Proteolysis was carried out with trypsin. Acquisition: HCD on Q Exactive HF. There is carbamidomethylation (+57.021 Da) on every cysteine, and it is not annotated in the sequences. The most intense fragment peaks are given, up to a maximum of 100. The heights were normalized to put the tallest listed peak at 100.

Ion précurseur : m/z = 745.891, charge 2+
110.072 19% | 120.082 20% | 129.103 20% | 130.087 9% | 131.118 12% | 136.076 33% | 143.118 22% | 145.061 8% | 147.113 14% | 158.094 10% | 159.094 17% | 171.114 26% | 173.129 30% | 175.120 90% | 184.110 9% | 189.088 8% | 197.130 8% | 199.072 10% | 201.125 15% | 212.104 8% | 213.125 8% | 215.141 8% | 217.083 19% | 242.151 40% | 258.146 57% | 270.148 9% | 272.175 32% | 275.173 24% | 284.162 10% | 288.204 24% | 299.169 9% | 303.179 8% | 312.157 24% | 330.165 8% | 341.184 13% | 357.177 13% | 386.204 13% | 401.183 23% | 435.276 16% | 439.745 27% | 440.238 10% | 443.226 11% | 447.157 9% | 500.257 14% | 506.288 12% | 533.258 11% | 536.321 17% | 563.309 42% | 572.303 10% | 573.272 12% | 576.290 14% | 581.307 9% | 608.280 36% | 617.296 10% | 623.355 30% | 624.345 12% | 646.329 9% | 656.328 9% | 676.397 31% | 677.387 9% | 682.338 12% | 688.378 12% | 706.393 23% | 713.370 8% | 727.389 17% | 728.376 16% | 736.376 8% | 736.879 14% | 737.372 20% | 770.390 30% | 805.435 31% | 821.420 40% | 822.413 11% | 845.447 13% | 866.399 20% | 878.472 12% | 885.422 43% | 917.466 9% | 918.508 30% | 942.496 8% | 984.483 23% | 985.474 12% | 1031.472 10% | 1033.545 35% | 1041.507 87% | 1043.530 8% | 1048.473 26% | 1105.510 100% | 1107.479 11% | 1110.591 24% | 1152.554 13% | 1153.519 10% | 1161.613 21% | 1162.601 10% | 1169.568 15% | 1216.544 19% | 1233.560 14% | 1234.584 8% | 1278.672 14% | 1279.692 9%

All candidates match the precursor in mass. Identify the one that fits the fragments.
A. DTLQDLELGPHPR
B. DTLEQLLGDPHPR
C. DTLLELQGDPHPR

Candidate A. Per candidate, the matched b and y ions number 14 for A, 9 for B and 10 for C.

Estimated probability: 0.99
Peak labels: {"175.12": "y1", "272.18": "y2", "506.29": "y4", "563.31": "y5", "676.40": "y6", "805.44": "y7", "918.51": "y8", "1033.55": "y9", "1161.61": "y10", "581.31": "y10++", "688.38": "y12++", "217.08": "b2", "330.17": "b3", "985.47": "b9", "158.09": "y1-NH3", "572.30": "y10-H2O++", "199.07": "b2-H2O", "312.16": "b3-H2O", "189.09": "a2", "736.88": "precursor-H2O++", "737.37": "precursor-NH3++", "357.18": "internal LQD", "110.07": "immonium H"}
Further peaks fit a co-eluting peptide: SGLQGYDM(+15.99)STFIR, charge 2, m/z 745.86; its peaks: b2 145.06, b3 258.15, y2 288.20, b4 386.20, y3 435.28, b5 443.23, y4 536.32, y5 623.36, y6 770.39, y7 885.42, y9 1105.51, y10 1233.56